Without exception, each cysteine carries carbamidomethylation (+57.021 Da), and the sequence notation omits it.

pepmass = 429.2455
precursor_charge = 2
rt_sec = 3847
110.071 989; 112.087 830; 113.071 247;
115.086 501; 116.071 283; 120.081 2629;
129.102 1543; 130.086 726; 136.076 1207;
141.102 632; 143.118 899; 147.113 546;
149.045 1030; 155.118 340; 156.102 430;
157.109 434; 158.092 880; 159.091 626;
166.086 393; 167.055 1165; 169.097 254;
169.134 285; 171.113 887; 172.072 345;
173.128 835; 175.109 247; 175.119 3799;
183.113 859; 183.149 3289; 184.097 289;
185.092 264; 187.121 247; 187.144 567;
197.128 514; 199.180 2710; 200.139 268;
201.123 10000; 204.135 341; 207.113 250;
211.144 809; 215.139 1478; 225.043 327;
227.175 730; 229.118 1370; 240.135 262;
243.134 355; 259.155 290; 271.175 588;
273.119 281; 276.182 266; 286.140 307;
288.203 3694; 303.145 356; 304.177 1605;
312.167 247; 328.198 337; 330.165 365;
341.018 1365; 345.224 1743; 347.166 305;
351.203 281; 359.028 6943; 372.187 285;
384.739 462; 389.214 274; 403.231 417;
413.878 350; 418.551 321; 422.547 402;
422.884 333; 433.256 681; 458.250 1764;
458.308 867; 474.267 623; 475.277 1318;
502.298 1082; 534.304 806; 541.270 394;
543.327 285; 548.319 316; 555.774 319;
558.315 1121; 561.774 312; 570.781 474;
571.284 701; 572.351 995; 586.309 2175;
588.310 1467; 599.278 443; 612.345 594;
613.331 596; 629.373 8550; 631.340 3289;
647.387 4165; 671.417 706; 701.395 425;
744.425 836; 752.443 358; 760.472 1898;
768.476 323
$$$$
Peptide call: DLGNIGLR
How sure: 98%
Other candidates: -
Theoretical neutral mass: 856.4767 Da; Precursor mass error: -0.3 ppm; Share of listed intensity explained: 33%; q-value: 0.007; Protein match: Small integral membrane protein 8 (SMIM8, A2VDV9); Organism: Bos taurus; Precursor neutral mass: 856.476 Da
Peak assignments:
a2	201.123
y6	629.373
y1	175.119
y2	288.203
y3	345.224
b2	229.118
y5	572.351
y1-17	158.092
y4	458.308
imm R-17	112.087
y6-17	612.345
y2-17	271.175
y1-18	157.109
y3-17	328.198
b3	286.140

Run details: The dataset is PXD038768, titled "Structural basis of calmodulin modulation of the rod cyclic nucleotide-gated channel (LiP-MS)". Organism(s): Bos taurus. Experimental condition: material: rod outer segment membranes. Peptides were produced with trypsin as the protease. Instrument = Orbitrap Exploris 480; fragmentation = HCD.